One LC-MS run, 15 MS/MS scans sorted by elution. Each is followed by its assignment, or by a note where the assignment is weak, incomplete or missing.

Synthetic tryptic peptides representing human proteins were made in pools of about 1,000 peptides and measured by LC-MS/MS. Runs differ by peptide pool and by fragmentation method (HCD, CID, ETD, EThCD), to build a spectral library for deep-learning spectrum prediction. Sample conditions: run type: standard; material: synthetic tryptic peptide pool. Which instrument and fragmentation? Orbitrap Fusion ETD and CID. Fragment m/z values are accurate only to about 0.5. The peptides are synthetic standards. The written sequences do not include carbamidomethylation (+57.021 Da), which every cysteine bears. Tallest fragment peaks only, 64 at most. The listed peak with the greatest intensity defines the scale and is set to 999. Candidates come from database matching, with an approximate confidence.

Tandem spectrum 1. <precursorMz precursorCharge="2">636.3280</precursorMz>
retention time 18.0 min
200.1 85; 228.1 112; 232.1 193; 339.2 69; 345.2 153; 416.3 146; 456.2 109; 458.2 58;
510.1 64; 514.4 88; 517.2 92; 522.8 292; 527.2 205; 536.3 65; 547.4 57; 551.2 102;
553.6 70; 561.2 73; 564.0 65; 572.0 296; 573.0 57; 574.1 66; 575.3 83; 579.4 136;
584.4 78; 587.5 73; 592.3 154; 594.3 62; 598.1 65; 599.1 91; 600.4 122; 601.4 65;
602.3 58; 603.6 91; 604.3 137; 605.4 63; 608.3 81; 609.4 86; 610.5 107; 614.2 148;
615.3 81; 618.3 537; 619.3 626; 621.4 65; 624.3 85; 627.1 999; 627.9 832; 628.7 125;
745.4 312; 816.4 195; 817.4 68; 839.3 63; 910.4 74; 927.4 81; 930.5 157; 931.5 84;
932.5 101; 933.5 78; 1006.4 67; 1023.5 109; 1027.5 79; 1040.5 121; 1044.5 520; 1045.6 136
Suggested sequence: NINNANNTALGR
Confidence: 0.99
Modifications: none; Monoisotopic mass: 1270.6378 Da
Peak assignments: 200.1 a2 | 228.1 b2 | 232.1 y2 | 345.2 y3 | 416.3 y4 | 456.2 b4 | 510.1 b5-NH3 | 517.2 y5 | 522.8 y10²⁺ | 527.2 b5 | 579.4 y11²⁺ | 624.3 b6-NH3 | 627.1 prec-H2O²⁺ | 745.4 y7 | 816.4 y8 | 817.4 y8 13C | 839.3 b8-NH3 | 910.4 b9-NH3 | 927.4 b9 | 930.5 y9 | 931.5 y9 13C | 1023.5 b10-NH3 | 1027.5 y10-NH3 | 1040.5 b10 | 1044.5 y10 | 1045.6 y10 13C

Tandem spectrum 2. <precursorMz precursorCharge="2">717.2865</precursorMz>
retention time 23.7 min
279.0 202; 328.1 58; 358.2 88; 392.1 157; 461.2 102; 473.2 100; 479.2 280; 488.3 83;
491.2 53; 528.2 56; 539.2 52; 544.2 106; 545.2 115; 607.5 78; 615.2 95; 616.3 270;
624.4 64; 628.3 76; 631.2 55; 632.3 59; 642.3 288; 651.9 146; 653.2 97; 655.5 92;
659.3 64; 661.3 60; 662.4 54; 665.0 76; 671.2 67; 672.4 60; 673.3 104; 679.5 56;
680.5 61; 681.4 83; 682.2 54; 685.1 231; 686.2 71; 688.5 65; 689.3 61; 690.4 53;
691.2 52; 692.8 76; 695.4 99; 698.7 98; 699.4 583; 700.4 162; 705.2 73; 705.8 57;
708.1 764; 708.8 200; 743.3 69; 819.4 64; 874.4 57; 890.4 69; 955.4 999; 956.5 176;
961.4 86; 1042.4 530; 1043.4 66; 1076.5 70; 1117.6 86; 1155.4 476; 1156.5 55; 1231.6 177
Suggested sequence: MM(+15.99)LSPDQAADSDH
Confidence: 0.85
Could also be: M(+15.99)MLSPDQAADSDH (confidence 0.10)
Same sequence; the site is what is uncertain.
Modifications: oxidation on M2; Monoisotopic mass: 1432.5599 Da
Peak assignments (best match): 279.0 b2 | 358.2 y3 | 392.1 b3 | 461.2 b4-H2O | 473.2 y4 | 479.2 b4 | 544.2 y5 | 615.2 y6 | 651.9 y12²⁺ | 673.3 b6-H2O | 691.2 b6 | 708.1 prec-H2O²⁺ | 743.3 y7 | 819.4 b7 | 890.4 b8 | 955.4 y9 | 956.5 y9 13C | 961.4 b9 | 1042.4 y10 | 1043.4 y10 13C | 1076.5 b10 | 1155.4 y11 | 1156.5 y11 13C

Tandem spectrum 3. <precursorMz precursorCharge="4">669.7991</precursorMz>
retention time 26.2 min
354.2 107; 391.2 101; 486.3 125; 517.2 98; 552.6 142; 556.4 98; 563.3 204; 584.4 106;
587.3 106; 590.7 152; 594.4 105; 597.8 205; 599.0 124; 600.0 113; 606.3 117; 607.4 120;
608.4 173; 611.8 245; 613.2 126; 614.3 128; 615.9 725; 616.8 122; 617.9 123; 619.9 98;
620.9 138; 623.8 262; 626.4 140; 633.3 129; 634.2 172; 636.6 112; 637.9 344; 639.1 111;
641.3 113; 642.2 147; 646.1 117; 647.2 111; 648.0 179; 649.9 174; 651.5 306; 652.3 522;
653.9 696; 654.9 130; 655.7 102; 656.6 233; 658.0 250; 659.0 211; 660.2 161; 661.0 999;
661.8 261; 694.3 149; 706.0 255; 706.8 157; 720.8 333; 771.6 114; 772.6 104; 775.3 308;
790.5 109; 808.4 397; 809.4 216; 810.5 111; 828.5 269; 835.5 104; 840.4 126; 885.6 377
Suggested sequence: SEHYAAPQLHGYGPM(+15.99)NVNMAAHHGA
Confidence: 0.98
Modifications: oxidation on M15; Monoisotopic mass: 2675.1758 Da
Peak assignments: 354.2 b3 | 517.2 b4 | 563.3 y6 | 633.3 y12²⁺ | 641.3 b6-H2O or y18³⁺ | 694.3 y7 | 720.8 y21³⁺ | 775.3 y22³⁺ | 808.4 y8 | 809.4 y8 13C | 828.5 b15²⁺ | 840.4 y16²⁺ | 885.6 b16²⁺

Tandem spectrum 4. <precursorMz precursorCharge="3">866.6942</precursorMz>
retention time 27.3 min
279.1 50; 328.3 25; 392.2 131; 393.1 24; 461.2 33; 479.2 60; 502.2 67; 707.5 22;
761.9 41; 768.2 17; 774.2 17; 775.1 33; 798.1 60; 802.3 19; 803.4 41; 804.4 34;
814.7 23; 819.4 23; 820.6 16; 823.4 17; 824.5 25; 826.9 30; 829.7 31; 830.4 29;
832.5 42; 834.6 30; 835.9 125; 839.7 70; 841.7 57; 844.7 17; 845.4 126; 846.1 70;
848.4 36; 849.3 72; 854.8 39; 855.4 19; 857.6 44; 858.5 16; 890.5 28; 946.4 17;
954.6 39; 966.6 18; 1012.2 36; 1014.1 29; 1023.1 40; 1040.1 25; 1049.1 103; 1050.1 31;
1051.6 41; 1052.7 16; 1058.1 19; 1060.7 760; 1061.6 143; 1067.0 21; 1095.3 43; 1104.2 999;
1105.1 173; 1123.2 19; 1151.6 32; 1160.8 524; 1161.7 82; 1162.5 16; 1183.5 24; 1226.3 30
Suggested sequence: M(+15.99)MLSPDQAADSDHPSSAHSDPESLG
Confidence: 0.55
Could also be: MM(+15.99)LSPDQAADSDHPSSAHSDPESLG (confidence 0.40)
Same sequence; the site is what is uncertain.
Peak assignments (best match): 279.1 b2 | 392.2 b3 | 393.1 b3 13C | 461.2 b4-H2O | 479.2 b4 | 502.2 y5 | 761.9 y15²⁺ | 854.8 y17²⁺ | 954.6 y19²⁺ | 1049.1 b20²⁺ | 1060.7 y21²⁺ | 1104.2 y22²⁺ | 1160.8 y23²⁺ | 1183.5 y12 | 1226.3 y24²⁺

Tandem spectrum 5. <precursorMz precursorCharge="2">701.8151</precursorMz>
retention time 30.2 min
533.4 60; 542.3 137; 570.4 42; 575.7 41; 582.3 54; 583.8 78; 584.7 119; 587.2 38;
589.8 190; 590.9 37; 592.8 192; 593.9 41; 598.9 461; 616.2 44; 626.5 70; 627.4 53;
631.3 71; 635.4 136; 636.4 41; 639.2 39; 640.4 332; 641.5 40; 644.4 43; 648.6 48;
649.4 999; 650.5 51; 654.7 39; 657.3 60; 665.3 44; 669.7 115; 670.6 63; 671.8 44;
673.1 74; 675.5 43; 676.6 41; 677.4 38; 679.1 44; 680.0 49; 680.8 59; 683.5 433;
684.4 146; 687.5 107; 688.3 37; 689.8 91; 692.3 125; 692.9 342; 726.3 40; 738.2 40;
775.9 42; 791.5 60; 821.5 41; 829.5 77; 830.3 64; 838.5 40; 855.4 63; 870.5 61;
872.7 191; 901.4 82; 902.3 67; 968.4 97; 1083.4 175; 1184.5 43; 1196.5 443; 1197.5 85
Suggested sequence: GNHLCGSELDITS
Confidence: 0.99
Modifications: only the fixed ones; Monoisotopic mass: 1401.6194 Da
Peak assignments: 542.3 b10²⁺ | 582.3 b5 | 598.9 b11²⁺ | 639.2 b6 | 649.4 b12²⁺ | 692.9 prec-H2O²⁺ | 726.3 b7 | 821.5 y8 | 855.4 b8 | 968.4 b9 | 1083.4 b10 | 1196.5 b11 | 1197.5 b11 13C

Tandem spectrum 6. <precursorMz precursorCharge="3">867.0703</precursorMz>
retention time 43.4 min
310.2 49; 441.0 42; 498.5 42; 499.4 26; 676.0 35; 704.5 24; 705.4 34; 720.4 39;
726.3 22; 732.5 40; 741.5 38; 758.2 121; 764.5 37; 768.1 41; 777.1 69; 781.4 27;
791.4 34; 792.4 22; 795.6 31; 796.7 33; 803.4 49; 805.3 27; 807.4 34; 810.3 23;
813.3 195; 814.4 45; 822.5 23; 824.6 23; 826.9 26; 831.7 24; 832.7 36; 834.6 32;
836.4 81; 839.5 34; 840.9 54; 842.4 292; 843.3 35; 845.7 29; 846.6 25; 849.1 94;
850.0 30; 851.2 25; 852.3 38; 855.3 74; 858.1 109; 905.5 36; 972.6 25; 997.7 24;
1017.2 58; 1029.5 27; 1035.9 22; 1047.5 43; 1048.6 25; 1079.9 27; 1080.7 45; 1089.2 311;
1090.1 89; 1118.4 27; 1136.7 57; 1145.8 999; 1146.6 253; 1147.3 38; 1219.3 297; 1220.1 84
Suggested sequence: NYAFTMHYPAATLAGAQSHGSIFSG
Confidence: 0.90
Modifications: none; Monoisotopic mass: 2598.1962 Da
Peak assignments: 310.2 y3 | 704.5 y7 | 741.5 b13²⁺ | 758.2 b22-H2O³⁺ | 791.4 y8 | 792.4 y8 13C | 813.3 b23³⁺ | 840.9 b16²⁺ | 842.4 b24³⁺ | 1017.2 b19²⁺ | 1029.5 y11-H2O | 1047.5 y11 | 1048.6 y11 13C | 1089.2 b21²⁺ | 1118.4 y12 | 1145.8 b22²⁺ | 1219.3 b23²⁺

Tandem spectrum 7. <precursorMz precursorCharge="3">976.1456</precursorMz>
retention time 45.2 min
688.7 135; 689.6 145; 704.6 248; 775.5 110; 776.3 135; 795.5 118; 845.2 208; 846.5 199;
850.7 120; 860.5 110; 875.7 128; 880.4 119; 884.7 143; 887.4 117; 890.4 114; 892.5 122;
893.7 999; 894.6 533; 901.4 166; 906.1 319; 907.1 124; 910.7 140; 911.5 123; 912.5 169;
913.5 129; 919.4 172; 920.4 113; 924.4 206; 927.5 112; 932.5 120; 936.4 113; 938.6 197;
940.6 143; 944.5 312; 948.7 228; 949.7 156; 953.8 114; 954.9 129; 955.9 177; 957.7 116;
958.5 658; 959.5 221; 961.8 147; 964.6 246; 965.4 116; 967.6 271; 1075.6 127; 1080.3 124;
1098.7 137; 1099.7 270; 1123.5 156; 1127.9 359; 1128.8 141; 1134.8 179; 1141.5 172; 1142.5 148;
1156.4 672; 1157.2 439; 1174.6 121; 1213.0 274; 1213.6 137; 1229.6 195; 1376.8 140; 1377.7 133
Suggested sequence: EEMLLGGPGQEPPPSPSLDDYVRSISR
Confidence: 0.90
Modifications: none; Monoisotopic mass: 2925.4178 Da
Peak assignments: 845.2 y15²⁺ | 880.4 y7 | 893.7 y16²⁺ | 1123.5 b11-H2O | 1127.9 y21²⁺ | 1141.5 b11 | 1142.5 b11 13C | 1156.4 y22²⁺ | 1213.0 y23²⁺ | 1376.8 b26²⁺

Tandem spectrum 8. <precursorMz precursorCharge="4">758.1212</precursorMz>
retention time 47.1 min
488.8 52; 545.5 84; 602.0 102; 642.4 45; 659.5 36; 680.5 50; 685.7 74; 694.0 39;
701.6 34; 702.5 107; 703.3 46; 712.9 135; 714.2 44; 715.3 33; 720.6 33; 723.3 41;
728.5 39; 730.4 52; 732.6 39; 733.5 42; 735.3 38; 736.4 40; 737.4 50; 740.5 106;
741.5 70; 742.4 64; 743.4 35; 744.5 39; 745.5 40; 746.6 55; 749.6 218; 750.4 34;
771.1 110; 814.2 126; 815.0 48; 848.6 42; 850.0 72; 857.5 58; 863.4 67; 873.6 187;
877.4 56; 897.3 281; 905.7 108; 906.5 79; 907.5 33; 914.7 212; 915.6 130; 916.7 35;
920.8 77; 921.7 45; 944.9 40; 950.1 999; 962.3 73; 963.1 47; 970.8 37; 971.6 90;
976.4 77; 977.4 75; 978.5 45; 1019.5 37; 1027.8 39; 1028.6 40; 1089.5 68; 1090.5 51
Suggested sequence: HSFFDDNILLNSSGPLIEHSSGSLTGER
Confidence: 0.90
Modifications: none; Monoisotopic mass: 3028.4526 Da
Peak assignments: 545.5 b9²⁺ | 602.0 b10²⁺ | 702.5 b12²⁺ or y7-NH3 | 814.2 y16²⁺ or b15-H2O²⁺ | 863.4 b7 | 905.7 y18-H2O²⁺ | 914.7 y18²⁺ | 976.4 b8 | 1089.5 b9 | 1090.5 b9 13C

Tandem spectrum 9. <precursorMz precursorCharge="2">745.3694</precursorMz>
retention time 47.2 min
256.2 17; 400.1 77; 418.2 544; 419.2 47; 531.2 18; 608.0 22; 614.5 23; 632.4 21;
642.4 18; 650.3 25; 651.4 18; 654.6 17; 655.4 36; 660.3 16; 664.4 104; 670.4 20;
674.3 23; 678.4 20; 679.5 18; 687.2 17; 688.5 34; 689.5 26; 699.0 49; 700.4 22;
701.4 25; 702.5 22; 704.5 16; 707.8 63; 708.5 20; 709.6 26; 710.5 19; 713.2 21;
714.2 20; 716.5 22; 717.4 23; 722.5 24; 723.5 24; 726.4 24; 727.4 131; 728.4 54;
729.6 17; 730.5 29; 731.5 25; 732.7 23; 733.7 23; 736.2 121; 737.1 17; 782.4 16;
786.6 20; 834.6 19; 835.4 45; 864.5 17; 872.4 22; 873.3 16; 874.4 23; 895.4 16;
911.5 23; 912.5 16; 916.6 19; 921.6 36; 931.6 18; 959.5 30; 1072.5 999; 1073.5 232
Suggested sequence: FLGELHDFIPGTSG
Confidence: 0.90
Modifications: none; Monoisotopic mass: 1488.7249 Da
Peak assignments: 400.1 y5-H2O | 418.2 y5 | 664.4 b12²⁺ | 678.4 y7 | 736.2 prec-H2O²⁺ | 959.5 b8 | 1072.5 b9 | 1073.5 b9 13C

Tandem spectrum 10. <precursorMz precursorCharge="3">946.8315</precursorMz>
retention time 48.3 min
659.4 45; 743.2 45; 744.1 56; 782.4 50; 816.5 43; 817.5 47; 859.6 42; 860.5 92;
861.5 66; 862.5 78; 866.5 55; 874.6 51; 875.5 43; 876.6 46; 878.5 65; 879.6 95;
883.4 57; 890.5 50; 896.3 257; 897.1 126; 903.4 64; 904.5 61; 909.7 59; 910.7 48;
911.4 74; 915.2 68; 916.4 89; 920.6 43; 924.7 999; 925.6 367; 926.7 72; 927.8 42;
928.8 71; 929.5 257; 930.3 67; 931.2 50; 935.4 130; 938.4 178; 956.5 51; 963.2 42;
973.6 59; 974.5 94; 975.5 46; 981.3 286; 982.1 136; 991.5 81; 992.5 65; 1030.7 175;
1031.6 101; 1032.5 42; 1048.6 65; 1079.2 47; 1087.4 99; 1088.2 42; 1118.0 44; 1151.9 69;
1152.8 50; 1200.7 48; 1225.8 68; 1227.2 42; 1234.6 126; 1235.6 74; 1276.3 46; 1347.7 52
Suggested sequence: NSSTFELVLGPDQHAYTLALLGNHLK
Confidence: 0.90
Modifications: none; Monoisotopic mass: 2837.4712 Da
Peak assignments: 860.5 b8-H2O or b24³⁺ | 878.5 b8 | 896.3 y16²⁺ | 924.7 y17²⁺ | 974.5 b9-NH3 | 975.5 b9-NH3 13C | 981.3 y18²⁺ | 991.5 b9 | 992.5 b9 13C | 1030.7 y19²⁺ | 1048.6 b10 | 1087.4 y20²⁺

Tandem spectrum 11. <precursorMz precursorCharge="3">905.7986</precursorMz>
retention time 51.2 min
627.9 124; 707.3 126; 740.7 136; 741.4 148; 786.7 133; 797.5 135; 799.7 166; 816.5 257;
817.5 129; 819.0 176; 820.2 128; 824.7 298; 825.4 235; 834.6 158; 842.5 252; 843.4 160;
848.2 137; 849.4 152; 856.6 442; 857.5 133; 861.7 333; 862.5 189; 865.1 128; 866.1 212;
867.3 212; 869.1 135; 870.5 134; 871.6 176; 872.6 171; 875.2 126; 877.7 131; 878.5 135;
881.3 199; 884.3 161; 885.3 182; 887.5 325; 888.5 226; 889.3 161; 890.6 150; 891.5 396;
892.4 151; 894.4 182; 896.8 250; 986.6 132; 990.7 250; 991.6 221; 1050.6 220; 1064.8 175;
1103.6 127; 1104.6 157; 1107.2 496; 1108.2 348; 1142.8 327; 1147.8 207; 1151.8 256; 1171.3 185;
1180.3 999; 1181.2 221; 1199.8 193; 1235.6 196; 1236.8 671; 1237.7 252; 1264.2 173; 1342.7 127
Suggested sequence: DQLGSSFYSHLPELHIFQIKGEIG
Confidence: 0.99
Modifications: none; Monoisotopic mass: 2714.3704 Da
Peak assignments: 797.5 y14²⁺ | 856.6 b15²⁺ | 866.1 y15²⁺ | 891.5 y8 | 892.4 y8 13C | 986.6 b17²⁺ or y9-H2O | 1050.6 b18²⁺ | 1064.8 y18²⁺ | 1107.2 b19²⁺ | 1142.8 y20-H2O²⁺ | 1151.8 y20²⁺ | 1171.3 b20²⁺ or y21-H2O²⁺ | 1180.3 y21²⁺ | 1199.8 b21²⁺ | 1235.6 b11 | 1236.8 y22²⁺ | 1264.2 b22²⁺

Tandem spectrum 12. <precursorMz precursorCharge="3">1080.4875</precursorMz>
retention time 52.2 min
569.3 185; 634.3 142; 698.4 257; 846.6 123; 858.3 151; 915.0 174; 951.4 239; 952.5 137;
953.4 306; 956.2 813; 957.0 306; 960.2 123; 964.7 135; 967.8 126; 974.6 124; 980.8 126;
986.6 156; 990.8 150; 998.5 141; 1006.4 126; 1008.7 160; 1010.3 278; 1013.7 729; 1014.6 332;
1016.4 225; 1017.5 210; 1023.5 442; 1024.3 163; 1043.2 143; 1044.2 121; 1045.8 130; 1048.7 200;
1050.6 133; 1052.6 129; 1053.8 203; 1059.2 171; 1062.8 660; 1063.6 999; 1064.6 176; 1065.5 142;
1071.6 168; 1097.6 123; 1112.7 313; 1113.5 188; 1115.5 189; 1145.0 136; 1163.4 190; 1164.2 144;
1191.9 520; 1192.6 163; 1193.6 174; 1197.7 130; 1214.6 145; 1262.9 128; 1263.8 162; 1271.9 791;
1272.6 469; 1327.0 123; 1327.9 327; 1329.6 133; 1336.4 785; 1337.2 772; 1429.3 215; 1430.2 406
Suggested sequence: DGPLWECGTVVDPTAFVHSCVYDLCSVR
Confidence: 0.90
Modifications: only the fixed ones; Monoisotopic mass: 3238.4522 Da
Peak assignments: 569.3 b5 | 634.3 y5 | 698.4 b6 | 858.3 b7 | 953.4 y24³⁺ | 956.2 y16²⁺ | 1013.7 y17²⁺ | 1016.4 b9 | 1023.5 y26³⁺ | 1062.8 y18²⁺ | 1097.6 b10-H2O | 1112.7 y19²⁺ | 1115.5 b10 | 1163.4 y20²⁺ | 1191.9 y21²⁺ | 1214.6 b11 | 1271.9 y22²⁺ | 1329.6 b12 | 1336.4 y23²⁺ | 1429.3 y24²⁺

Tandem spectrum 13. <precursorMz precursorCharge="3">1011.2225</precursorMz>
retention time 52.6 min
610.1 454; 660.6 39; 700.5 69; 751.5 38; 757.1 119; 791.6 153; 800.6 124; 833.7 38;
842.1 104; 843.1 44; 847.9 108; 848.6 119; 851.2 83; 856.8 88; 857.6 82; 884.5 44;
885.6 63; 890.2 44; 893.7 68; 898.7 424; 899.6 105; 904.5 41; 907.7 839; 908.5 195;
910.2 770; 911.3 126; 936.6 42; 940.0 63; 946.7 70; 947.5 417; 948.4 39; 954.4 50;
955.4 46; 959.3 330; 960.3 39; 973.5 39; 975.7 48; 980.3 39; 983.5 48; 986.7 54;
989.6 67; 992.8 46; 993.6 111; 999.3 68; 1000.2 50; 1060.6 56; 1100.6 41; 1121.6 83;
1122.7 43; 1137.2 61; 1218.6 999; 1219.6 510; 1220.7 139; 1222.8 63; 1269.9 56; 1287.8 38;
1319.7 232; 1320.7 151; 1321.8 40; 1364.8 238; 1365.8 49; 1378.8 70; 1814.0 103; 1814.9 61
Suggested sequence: PVLQVHPLESPAMISLTPPTTATGVFSLK
Confidence: 0.90
Modifications: none; Monoisotopic mass: 3030.6464 Da
Peak assignments: 610.1 y12²⁺ | 700.5 b13²⁺ | 757.1 b14²⁺ | 791.6 b15-H2O²⁺ | 800.6 b15²⁺ | 847.9 b16-H2O²⁺ | 856.8 b16²⁺ | 884.5 b8 | 898.7 b17-H2O²⁺ | 907.7 b17²⁺ | 947.5 b18-H2O²⁺ or b18-NH3²⁺ | 1100.6 b10 | 1121.6 y11 | 1122.7 y11 13C | 1218.6 y12 | 1219.6 y12 13C | 1269.9 b25²⁺ | 1319.7 y13 | 1320.7 y13 13C | 1814.0 b17 | 1814.9 b17 13C

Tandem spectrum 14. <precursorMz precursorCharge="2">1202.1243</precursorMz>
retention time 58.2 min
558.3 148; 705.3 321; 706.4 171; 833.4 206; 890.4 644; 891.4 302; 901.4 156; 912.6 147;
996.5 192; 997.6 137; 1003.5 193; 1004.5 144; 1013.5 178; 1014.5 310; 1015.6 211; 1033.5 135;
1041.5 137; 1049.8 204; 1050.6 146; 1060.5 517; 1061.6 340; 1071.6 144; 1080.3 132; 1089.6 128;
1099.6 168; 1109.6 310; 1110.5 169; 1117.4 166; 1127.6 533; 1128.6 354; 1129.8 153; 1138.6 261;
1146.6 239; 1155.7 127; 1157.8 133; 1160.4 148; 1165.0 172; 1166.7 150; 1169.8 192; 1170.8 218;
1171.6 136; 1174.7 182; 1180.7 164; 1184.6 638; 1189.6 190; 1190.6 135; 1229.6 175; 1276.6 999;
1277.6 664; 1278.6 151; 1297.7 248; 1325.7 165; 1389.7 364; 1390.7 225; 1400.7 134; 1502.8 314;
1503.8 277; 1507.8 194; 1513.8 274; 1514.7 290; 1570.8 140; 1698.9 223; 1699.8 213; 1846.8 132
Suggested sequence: GSASSLVEAVLISEGLGQFAQDPK
Confidence: 0.90
Modifications: none; Monoisotopic mass: 2402.2329 Da
Peak assignments: 558.3 y5 | 705.3 y6 | 706.4 y6 13C | 833.4 y7 | 890.4 y8 | 891.4 y8 13C | 901.4 b10 | 996.5 b11-H2O | 997.6 b11-H2O 13C | 1003.5 y9 | 1004.5 y9 13C | 1014.5 b11 | 1015.6 b11 13C | 1060.5 y10 | 1061.6 y10 13C | 1099.6 a12 | 1109.6 b12-H2O | 1110.5 b12-H2O 13C | 1127.6 b12 | 1128.6 b12 13C | 1189.6 y11 | 1190.6 y11 13C | 1276.6 y12 | 1277.6 y12 13C | 1325.7 b14-H2O | 1389.7 y13 | 1390.7 y13 13C | 1400.7 b15 | 1502.8 y14 | 1503.8 y14 13C | 1513.8 b16 | 1514.7 b16 13C | 1570.8 b17 | 1698.9 b18 | 1699.8 b18 13C

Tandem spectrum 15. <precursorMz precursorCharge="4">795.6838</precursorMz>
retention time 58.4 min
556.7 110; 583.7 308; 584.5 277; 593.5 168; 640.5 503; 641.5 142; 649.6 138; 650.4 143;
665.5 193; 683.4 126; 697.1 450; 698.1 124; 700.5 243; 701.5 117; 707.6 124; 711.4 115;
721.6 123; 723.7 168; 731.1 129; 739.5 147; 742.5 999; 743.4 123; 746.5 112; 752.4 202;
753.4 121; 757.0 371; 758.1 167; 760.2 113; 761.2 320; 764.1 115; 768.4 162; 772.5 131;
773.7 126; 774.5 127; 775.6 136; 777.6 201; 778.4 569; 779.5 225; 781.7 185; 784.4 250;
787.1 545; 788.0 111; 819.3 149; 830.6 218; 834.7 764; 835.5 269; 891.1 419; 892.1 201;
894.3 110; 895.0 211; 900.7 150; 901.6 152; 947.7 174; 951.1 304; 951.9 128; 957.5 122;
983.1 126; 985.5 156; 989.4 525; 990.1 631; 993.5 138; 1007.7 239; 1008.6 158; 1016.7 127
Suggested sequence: VDPPLHGPPNDFLIFQIIPLHSLSIM(+15.99)PR
Confidence: 0.90
Modifications: oxidation on M26; Monoisotopic mass: 3178.7001 Da
Peak assignments: 640.5 y11²⁺ | 697.1 y12²⁺ | 757.0 b14²⁺ | 761.2 y13²⁺ | 830.6 b15²⁺ | 834.7 y14²⁺ | 891.1 y15²⁺ | 947.7 y16²⁺ | 951.1 b17²⁺ | 989.4 y26³⁺ | 1007.7 b18²⁺